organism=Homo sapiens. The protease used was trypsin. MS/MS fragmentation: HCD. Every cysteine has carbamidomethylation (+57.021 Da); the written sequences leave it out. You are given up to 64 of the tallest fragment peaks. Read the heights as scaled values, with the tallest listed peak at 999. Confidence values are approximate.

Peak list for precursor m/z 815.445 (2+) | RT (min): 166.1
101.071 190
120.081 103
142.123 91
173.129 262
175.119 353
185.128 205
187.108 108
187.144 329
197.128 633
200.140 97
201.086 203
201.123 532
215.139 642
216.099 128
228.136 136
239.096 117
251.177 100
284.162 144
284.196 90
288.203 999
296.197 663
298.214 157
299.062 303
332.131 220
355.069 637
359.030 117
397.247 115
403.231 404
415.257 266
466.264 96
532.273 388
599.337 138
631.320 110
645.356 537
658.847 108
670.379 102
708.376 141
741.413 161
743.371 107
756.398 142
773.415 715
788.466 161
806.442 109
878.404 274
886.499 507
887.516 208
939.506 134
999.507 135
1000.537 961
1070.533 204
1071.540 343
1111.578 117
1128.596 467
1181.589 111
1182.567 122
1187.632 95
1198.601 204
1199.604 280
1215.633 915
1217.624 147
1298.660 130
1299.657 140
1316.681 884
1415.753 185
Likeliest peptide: LTVTSQNLQLEN(+0.98)LR, probability 99%
PTMs: deamidation on N12 | Formula: C69H120N20O25 | Theoretical neutral mass: 1628.8733 Da | Explained intensity: 70% | Organism: Homo sapiens | Order not shown by the fragments: L1-T2
Fragment ions:
288.203: y2
1000.537: y8
1215.633: y10
1316.681: y11
773.415: y6
296.197: b3-H2O
215.139: b2
197.128: b2-H2O
645.356: y5
201.123: internal TV
886.499: y7
1128.596: y9
403.231: y3
532.273: y4
175.119: y1
187.144: a2
1199.604: y10-NH3 iso1
415.257: b4
173.129: internal TV-CO
1198.601: y10-NH3
101.071: imm. Q
1415.753: y12
708.376: y12++
1299.657: y11-NH3
228.136: internal NL
1298.660: y11-H2O
216.099: internal SQ
1111.578: y9-NH3
397.247: b4-H2O
806.442: precursor-H2O++
658.847: y11++
200.140: internal NL-CO